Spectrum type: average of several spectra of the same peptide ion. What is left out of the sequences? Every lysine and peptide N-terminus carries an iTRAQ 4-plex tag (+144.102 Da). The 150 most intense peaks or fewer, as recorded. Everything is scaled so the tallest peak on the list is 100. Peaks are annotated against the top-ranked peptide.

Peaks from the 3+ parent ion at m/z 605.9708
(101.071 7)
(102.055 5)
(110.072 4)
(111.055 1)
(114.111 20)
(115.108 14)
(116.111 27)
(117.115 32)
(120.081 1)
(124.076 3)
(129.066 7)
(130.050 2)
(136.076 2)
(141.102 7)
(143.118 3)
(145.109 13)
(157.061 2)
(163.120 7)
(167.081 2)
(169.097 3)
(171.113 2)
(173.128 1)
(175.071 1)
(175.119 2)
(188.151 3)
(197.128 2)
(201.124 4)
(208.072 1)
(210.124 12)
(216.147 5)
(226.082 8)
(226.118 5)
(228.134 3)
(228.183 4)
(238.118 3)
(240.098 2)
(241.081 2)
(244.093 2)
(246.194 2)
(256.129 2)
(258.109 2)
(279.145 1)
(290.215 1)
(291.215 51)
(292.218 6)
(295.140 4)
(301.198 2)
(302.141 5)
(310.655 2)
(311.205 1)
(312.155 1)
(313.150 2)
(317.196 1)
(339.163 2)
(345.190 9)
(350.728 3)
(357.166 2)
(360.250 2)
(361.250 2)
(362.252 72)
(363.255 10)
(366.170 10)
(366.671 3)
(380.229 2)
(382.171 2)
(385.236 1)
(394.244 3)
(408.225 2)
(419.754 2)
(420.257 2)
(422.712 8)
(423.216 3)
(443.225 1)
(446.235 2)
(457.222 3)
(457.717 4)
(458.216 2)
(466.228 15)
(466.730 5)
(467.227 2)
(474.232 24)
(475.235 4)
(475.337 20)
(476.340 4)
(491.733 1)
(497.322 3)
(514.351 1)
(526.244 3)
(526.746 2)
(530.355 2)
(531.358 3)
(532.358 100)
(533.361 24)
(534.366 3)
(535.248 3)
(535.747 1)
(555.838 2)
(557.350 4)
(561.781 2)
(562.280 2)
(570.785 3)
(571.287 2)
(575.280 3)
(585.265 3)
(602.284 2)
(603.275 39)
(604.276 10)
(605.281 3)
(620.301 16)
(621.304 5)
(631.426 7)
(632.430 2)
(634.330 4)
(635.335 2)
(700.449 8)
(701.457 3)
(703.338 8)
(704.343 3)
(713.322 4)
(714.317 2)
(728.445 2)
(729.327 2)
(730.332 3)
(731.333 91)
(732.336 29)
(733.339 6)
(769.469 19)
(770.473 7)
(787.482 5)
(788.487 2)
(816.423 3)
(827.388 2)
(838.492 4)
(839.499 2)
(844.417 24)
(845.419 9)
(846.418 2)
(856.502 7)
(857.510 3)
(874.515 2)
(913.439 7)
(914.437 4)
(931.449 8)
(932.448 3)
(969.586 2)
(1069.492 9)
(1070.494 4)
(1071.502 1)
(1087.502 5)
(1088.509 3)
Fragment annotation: 101.071 (immonium Q) | 102.055 (immonium E) | 114.111 (tag reporter) | 115.108 (tag reporter) | 116.111 (tag reporter) | 117.115 (tag reporter) | 143.118 (int(GL-28)) | 145.109 (tag ion) | 157.061 (int(SS-18)) | 171.113 (int(GL)) | 173.128 (int(LS-28)) | 175.071 (int(SS)) | 188.151 (a1) | 201.124 (int(LS)) | 216.147 (b1) | 240.098 (int(EQ-18)) | 258.109 (int(EQ)) | 291.215 (y1) | 292.218 (y1 isotope) | 317.196 (a2) | 345.190 (b2) | 350.728 (y6-98^2+) | 362.252 (y2) | 363.255 (y2 isotope) | 394.244 (y7-98^2+) | 446.235 (a3) | 474.232 (b3) | 475.235 (b3 isotope) | 475.337 (y3) | 476.340 (y3 isotope) | 514.351 (y4-18) | 532.358 (y4) | 533.361 (y4 isotope) | 534.366 (y4 2nd isotope) | 575.280 (a4) | 585.265 (b4-18) | 603.275 (b4) | 604.276 (b4 isotope) | 605.281 (b4 2nd isotope) | 631.426 (y5) | 632.430 (y5 isotope) | 700.449 (y6-98) | 701.457 (y6-98 isotope) | 703.338 (a5) | 704.343 (a5 isotope) | 713.322 (b5-18) | 714.317 (b5-18 isotope) | 731.333 (b5) | 732.336 (b5 isotope) | 733.339 (b5 2nd isotope) | 787.482 (y7-98) | 788.487 (y7-98 isotope) | 816.423 (a6) | 827.388 (b6-17) | 844.417 (b6) | 845.419 (b6 isotope) | 846.418 (b6 2nd isotope) | 874.515 (y8-98) | 913.439 (b7-18) | 914.437 (b7-18 isotope) | 931.449 (b7) | 932.448 (b7 isotope) | 1087.502 (b9-98) | 1088.509 (b9-98 isotope)
Top candidate: AEEEQLSSS[+79.9663]VGLAK (fairly confident, 95%); alternatively AEEEQLSS[+79.9663]SVGLAK (doubtful, 5%)
These differ only in where the modification sits.
Formula: C68[13C]6H127N18[15N]2O30P | Explained intensity: 72% | Bond coverage: 12 of 13 | Source protein: Rho GTPase-activating protein 29 (Arhgap29, Q8CGF1) | Position in protein: 349-362 | Protein's organism: Mus musculus | Order not shown by the fragments: S8-S9

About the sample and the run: The sample was sourced from Mus musculus. The method of fragmentation was HCD.